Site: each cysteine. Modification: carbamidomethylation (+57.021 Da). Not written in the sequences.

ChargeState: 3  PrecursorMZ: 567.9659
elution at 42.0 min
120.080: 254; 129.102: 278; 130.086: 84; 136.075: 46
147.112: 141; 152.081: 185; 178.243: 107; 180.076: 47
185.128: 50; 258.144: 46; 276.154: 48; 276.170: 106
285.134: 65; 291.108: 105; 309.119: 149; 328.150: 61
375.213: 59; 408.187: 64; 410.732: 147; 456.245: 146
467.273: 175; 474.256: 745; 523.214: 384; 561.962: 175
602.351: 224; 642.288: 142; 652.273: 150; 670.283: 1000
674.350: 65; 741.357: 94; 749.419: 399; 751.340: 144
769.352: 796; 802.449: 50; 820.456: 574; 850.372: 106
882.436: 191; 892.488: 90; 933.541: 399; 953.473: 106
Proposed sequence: [Acetyl]-HEVDFVLAFKPTEK - 0.90
PTMs: acetylation on the N-terminus
Cleavages seen: 12 of 13
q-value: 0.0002
Peaks accounted for: 120.080 = imm. F; 129.102 = y1-H2O; 130.086 = y1-NH3; 147.112 = y1; 152.081 = a1; 180.076 = b1; 185.128 = int(LA); 258.144 = y2-H2O; 276.154 = y2; 276.170 = int(FK); 291.108 = b2-H2O; 309.119 = b2; 328.150 = int(PTE); 375.213 = y6++; 408.187 = b3; 410.732 = y7++; 456.245 = y4-H2O; 467.273 = y8++; 474.256 = y4; 523.214 = b4; 561.962 = p-H2O+++; 602.351 = y5; 642.288 = a5; 652.273 = b5-H2O; 670.283 = b5; 741.357 = a6; 749.419 = y6; 751.340 = b6-H2O; 769.352 = b6; 802.449 = y7-H2O; 820.456 = y7; 882.436 = b7; 933.541 = y8; 953.473 = b8

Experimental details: In terms of species, the sample is from Prevotella intermedia ATCC 25611 = DSM 20706. Sample details: strain: ATCC 25611. Proteins were digested with trypsin. Peptides were fragmented with HCD and the spectra were recorded on Orbitrap Fusion Lumos.